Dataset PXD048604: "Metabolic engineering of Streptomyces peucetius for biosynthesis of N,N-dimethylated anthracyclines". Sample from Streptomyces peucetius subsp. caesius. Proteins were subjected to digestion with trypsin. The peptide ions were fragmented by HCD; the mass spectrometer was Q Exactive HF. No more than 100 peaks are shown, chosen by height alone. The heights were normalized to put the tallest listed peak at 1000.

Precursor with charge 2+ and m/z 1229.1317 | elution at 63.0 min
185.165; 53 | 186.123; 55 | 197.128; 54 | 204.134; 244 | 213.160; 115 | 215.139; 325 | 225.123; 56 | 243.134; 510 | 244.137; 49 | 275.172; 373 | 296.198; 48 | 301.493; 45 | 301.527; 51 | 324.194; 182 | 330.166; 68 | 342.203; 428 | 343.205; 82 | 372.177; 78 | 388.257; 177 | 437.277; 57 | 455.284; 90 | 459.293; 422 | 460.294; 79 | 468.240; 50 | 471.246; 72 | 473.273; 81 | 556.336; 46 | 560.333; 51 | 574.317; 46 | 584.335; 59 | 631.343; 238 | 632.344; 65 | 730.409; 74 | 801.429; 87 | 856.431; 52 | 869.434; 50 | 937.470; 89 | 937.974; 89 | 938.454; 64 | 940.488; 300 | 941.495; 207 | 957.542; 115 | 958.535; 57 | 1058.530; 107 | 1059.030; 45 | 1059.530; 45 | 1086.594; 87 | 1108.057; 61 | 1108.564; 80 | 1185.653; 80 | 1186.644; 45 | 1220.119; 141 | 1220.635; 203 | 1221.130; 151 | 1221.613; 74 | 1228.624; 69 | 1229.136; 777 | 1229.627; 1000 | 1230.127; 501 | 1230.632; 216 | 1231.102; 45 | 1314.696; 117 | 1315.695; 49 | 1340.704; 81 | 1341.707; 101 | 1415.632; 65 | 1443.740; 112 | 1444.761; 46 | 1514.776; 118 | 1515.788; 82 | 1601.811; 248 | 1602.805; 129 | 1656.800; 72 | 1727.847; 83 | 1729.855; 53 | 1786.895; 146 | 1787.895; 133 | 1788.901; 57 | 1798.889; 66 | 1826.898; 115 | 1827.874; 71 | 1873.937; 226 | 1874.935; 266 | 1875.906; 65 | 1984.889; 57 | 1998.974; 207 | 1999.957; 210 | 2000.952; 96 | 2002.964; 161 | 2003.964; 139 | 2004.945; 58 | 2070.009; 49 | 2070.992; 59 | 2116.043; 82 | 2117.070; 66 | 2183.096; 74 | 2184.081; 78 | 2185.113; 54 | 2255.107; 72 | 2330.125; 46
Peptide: EIVLESGQSAEEVERAVGDALAGK
Assignment confidence: 99%
Cleavages seen: 21 of 23; Precursor neutral mass: 2456.249 Da; Stretches of unproven order: E1-I2, G23-K24
Marked peaks:
int. IV-CO	185.165
y2-H2O	186.123
y2	204.134
int. IV	213.160
a2	215.139
b2-H2O	225.123
b2	243.134
b2 M+1	244.137
y3	275.172
b3-H2O	324.194
int. LES	330.166
b3	342.203
b3 M+1	343.205
y4	388.257
b4-H2O	437.277
b4	455.284
y5	459.293
y5 M+1	460.294
a5	556.336
y6	574.317
b5	584.335
y7	631.343
y7 M+1	632.344
y8	730.409
b8	856.431
y19²⁺	937.470
y19²⁺ M+1	937.974
y10	957.542
y21²⁺	1058.530
y21²⁺ M+1	1059.030
y21²⁺ M+2	1059.530
y11	1086.594
y22²⁺	1108.057
y22²⁺ M+1	1108.564
y12	1185.653
parent-H2O²⁺	1220.119
y13	1314.696
y13 M+1	1315.695
y14	1443.740
y15	1514.776
y15 M+1	1515.788
y16	1601.811
y16 M+1	1602.805
b15	1656.800
b16	1727.847
y17	1729.855
y18	1786.895
y18 M+1	1787.895
y18 M+2	1788.901
b17	1826.898
y19	1873.937
y19 M+1	1874.935
b19	1998.974
y20	2002.964
y20 M+1	2003.964
b20	2070.009
y21	2116.043
b21	2183.096